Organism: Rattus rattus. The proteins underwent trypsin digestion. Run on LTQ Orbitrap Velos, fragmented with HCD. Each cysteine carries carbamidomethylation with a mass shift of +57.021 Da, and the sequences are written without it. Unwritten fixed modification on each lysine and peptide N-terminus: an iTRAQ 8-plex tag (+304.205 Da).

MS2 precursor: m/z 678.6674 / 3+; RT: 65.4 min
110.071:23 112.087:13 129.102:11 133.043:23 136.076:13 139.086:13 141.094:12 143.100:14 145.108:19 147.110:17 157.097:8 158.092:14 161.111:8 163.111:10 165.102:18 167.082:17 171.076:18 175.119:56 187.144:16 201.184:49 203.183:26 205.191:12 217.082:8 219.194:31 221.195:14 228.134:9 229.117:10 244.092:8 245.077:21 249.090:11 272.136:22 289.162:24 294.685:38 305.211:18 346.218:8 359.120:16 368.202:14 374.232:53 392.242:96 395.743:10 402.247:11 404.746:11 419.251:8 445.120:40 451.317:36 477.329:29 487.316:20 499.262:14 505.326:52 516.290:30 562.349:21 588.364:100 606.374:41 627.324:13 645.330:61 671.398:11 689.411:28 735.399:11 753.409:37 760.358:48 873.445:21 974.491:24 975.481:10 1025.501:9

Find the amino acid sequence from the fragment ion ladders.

For precursor m/z 678.6674 and charge 3+: neutral mass 2032.980 Da.

We read the y series from the C-terminus, starting from water plus a proton (19.018):
y1 175.119: +156.101 = R
y2 289.162: +114.043 = N
y3 402.247: +113.085 = L/I
y4 516.290: +114.043 = N
y5 645.330: +129.040 = E
y6 760.358: +115.028 = D
y7 873.445: +113.087 = L/I
y8 974.491: +101.046 = T
The whole peptide (MH+) lies 1059.50 above the last y ion, matching an open gap

The b-ion series, read from the N-terminus, with a start of 1.007 (one proton):
b1 392.242: +391.235 = S with the terminal +304.21
b2 505.326: +113.084 = L/I
b3 606.374: +101.048 = T
b4 753.409: +147.035 = M(+15.99)

Across the two ladders, b 753.409 to the complement of y 974.491: 307.09 = possibly C(+57.02) + F

Result: SLTM[Oxidation]{307.09}TLDENLNR, incomplete where a mass is shown. Mass does not tell L from I, so L stands for either.

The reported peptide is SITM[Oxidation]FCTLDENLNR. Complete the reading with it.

307.09: FC[Carbamidomethyl], 307.099 by calculation
Total: 2032.986 Da calculated, 2032.980 Da from the precursor.

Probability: 0.99
Fragment matches:
imm. R-NH3 112.087
imm. C(cam) 133.043
y1-NH3 158.092
y1 175.119
DE-CO internal 217.082
NL internal 228.134
LD internal 229.117
EN internal 244.092
DE internal 245.077
TM[Oxidation] internal 249.090
y2-NH3 272.136
y2 289.162
whole tag 305.211
DEN internal 359.120
b1 392.242
y3 402.247
a2 477.329
b2-H2O 487.316
y4-NH3 499.262
b2 505.326
y4 516.290
b3-H2O 588.364
b3 606.374
y5-H2O 627.324
y5 645.330
b4-CH4SO 689.411
b4-H2O 735.399
b4 753.409
y6 760.358
y7 873.445
y8 974.491
y8 isotope 975.481